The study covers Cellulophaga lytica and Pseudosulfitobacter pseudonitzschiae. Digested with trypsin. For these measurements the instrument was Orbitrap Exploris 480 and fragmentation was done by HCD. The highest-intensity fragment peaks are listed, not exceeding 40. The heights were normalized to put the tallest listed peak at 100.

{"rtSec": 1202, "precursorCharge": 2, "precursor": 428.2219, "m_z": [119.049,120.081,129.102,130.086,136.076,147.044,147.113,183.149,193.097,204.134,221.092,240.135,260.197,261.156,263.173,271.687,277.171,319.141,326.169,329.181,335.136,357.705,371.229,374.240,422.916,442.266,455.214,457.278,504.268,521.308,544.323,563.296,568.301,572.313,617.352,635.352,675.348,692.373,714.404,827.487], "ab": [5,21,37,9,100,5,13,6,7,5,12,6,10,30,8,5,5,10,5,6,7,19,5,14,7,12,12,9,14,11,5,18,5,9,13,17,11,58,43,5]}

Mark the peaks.
120.081 imm F; 129.102 y1-H2O; 130.086 y1-NH3; 136.076 imm Y; 147.113 y1; 193.097 a2; 204.134 y2; 221.092 b2; 261.156 y3; 319.141 internal GNF; 335.136 b3; 374.240 y4; 521.308 y5; 635.352 y6; 675.348 y7-NH3; 692.373 y7

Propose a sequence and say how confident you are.
YGNFIGGK
Chance of being right: 99%
Likely also present: KAEKLPLDELK (3+, m/z 428.59): 260.197 y2; 329.181 b3; 457.278 b4; 504.268 y4; 617.352 y5; 714.404 y6; 827.487 y7